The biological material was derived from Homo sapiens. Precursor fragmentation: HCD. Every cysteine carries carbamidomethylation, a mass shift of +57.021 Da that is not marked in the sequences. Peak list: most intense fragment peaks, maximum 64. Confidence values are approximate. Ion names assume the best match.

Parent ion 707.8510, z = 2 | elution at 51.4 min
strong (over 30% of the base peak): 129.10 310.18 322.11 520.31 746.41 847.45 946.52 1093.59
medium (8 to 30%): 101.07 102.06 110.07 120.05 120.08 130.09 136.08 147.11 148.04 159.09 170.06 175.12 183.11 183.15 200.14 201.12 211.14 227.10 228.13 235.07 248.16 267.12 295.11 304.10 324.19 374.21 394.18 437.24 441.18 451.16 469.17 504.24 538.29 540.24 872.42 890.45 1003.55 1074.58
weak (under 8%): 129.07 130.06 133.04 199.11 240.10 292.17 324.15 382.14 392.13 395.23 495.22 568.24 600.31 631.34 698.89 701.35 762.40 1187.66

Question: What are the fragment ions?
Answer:
520.31  y4+
847.45  y7+
746.41  y6+
322.11  b3+
129.10  y1-H2O+
946.52  y8+
1093.59  y9+
310.18  y2+
136.08  Y immonium
469.17  b4+
147.11  y1+
120.08  F immonium
267.12  int M[Oxidation]F-CO
295.11  int M[Oxidation]F
441.18  a4+
394.18  int M[Oxidation]FV
304.10  b3-H2O+
437.24  int PEPI
227.10  int PE
130.09  y1-NH3+
538.29  y9-H2O++
374.21  int PIY
540.24  a5+
235.07  int SM[Oxidation]
183.11  int VT-H2O
451.16  b4-H2O+
102.06  E immonium
183.15  int PI-CO
201.12  int VT
504.24  b5-CH4SO+
211.14  int PI
568.24  b5+
199.11  int TP
631.34  y5-H2O+
292.17  y2-H2O+
324.15  int PEP
495.22  int M[Oxidation]FVT
382.14  int SM[Oxidation]F

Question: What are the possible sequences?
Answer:
1. SSM[Oxidation]FVTPEPIYK (0.99)

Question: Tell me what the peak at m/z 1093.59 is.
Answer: What appears at m/z 1093.59 is y9+, namely the last 9 residues (FVTPEPIYK), charge 1+.

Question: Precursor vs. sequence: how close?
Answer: The error is +1.7 ppm relative to the theoretical m/z of 707.8498.

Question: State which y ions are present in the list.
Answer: y1, y2, y4, y6, y7, y8 and y9.

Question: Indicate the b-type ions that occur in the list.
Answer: b3, b4 and b5.